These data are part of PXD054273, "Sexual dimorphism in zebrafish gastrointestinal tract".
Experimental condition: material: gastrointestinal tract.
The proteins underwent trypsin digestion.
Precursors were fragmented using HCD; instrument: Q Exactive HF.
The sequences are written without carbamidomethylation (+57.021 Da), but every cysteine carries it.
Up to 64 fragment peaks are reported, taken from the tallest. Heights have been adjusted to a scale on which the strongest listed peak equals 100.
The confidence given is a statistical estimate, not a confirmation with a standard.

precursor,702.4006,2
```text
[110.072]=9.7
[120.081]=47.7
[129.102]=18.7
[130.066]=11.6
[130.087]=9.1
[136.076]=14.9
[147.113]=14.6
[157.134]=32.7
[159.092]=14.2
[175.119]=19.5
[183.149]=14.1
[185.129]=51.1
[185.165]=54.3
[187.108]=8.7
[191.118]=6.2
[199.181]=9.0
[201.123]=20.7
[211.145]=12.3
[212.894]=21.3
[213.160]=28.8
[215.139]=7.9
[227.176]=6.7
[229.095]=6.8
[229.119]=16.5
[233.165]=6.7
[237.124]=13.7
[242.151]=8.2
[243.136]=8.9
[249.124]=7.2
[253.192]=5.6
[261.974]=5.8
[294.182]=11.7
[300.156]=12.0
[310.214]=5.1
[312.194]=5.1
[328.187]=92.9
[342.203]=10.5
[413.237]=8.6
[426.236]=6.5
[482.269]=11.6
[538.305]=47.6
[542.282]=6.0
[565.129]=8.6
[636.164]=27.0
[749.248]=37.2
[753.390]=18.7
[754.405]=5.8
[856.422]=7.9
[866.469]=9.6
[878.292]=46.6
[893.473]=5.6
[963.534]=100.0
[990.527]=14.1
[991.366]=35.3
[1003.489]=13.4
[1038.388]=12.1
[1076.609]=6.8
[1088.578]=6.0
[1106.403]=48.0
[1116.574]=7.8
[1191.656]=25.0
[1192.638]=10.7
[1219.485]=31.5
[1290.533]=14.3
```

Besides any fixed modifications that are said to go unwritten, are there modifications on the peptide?
No reportable modification.

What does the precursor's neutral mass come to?
That works out to 1402.787 Da: (m/z − 1.00728) × 2.

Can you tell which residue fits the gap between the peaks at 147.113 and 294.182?
Measured gap 147.069 versus residue mass 147.068: a match to phenylalanine (F).

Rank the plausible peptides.
LVDLPISQPFFK
Match probability: 99%

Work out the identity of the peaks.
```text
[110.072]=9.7 unknown
[120.081]=47.7 Imm-F
[129.102]=18.7 y1-H2O
[130.066]=11.6 unknown
[130.087]=9.1 y1-NH3
[136.076]=14.9 unknown
[147.113]=14.6 y1
[157.134]=32.7 unknown
[159.092]=14.2 unknown
[175.119]=19.5 unknown
[183.149]=14.1 unknown
[185.129]=51.1 unknown
[185.165]=54.3 a2
[187.108]=8.7 unknown
[191.118]=6.2 unknown
[199.181]=9.0 unknown
[201.123]=20.7 unknown
[211.145]=12.3 unknown
[212.894]=21.3 unknown
[213.160]=28.8 b2
[215.139]=7.9 unknown
[227.176]=6.7 unknown
[229.095]=6.8 unknown
[229.119]=16.5 unknown
[233.165]=6.7 unknown
[237.124]=13.7 unknown
[242.151]=8.2 unknown
[243.136]=8.9 unknown
[249.124]=7.2 unknown
[253.192]=5.6 unknown
[261.974]=5.8 unknown
[294.182]=11.7 y2
[300.156]=12.0 unknown
[310.214]=5.1 unknown
[312.194]=5.1 unknown
[328.187]=92.9 b3
[342.203]=10.5 unknown
[413.237]=8.6 unknown
[426.236]=6.5 internal-PISQ
[482.269]=11.6 y8(2+)
[538.305]=47.6 y4
[542.282]=6.0 unknown
[565.129]=8.6 unknown
[636.164]=27.0 unknown
[749.248]=37.2 unknown
[753.390]=18.7 y6
[754.405]=5.8 unknown
[856.422]=7.9 unknown
[866.469]=9.6 y7
[878.292]=46.6 unknown
[893.473]=5.6 unknown
[963.534]=100.0 b9
[990.527]=14.1 unknown
[991.366]=35.3 unknown
[1003.489]=13.4 unknown
[1038.388]=12.1 unknown
[1076.609]=6.8 y9
[1088.578]=6.0 unknown
[1106.403]=48.0 unknown
[1116.574]=7.8 unknown
[1191.656]=25.0 y10
[1192.638]=10.7 unknown
[1219.485]=31.5 unknown
[1290.533]=14.3 unknown
```

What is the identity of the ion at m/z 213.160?
The peak at m/z 213.160 is the ion b2, which here means the first 2 residues (LV), charge 1+.

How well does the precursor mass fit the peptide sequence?
We calculate m/z 702.4003, so the error is +0.4 ppm.

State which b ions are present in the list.
b2, b3 and b9.